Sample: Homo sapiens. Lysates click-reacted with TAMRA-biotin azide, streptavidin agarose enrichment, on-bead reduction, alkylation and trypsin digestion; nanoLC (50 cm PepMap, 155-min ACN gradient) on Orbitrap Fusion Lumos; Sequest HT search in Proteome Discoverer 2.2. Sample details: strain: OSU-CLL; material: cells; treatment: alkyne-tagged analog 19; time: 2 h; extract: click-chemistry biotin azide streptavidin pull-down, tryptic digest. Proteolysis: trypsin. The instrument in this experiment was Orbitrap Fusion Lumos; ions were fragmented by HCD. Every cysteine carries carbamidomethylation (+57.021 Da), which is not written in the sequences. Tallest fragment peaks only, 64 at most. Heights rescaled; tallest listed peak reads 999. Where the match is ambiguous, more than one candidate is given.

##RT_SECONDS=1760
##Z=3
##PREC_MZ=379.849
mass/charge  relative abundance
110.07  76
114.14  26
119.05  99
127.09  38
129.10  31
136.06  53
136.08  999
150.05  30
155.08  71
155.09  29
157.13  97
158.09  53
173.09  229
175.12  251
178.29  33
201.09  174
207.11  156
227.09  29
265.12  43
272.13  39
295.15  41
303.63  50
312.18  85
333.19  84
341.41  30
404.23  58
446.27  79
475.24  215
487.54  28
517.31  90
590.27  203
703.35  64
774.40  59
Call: YAEALDYHR, 99%
Theoretical neutral mass: 1136.5251 Da
Bonds covered: 6 of 8
Protein's organism: Homo sapiens
Observed mass: 1136.525 Da
Residues whose order the peaks leave open: Y1-E3
Annotated peaks:
imm(H) 110.07
imm(Y) 136.08
y1-NH3 158.09
internal AE-CO 173.09
y1 175.12
internal AE 201.09
a2 207.11
internal AEA 272.13
y2-NH3 295.15
y2 312.18
y3 475.24
y4 590.27
y5 703.35
y6 774.40